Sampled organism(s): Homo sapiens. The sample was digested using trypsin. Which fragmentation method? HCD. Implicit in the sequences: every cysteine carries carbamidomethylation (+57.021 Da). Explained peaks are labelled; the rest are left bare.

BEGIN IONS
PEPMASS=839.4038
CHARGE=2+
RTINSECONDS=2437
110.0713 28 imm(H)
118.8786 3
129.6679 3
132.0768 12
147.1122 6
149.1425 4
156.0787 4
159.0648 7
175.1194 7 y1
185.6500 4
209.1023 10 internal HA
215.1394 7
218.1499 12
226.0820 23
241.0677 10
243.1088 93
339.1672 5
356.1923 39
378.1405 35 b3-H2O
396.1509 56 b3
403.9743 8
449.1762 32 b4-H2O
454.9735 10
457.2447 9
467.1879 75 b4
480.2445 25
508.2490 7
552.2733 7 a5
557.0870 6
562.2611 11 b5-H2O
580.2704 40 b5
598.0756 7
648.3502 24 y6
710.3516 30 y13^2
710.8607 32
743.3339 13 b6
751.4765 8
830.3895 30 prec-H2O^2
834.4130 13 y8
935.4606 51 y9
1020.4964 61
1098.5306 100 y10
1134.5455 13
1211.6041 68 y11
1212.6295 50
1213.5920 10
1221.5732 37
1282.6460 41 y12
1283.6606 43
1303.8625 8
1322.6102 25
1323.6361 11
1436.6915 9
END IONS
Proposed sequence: EEHAIYTADLAMGTR, 90%
Molecular formula: C71H112N20O25S
Theoretical neutral mass: 1676.7828 Da
Bonds covered: 8 of 14
Protein match: TERF1-interacting nuclear factor 2 (TINF2, Q9BSI4)
Protein positions: 307-321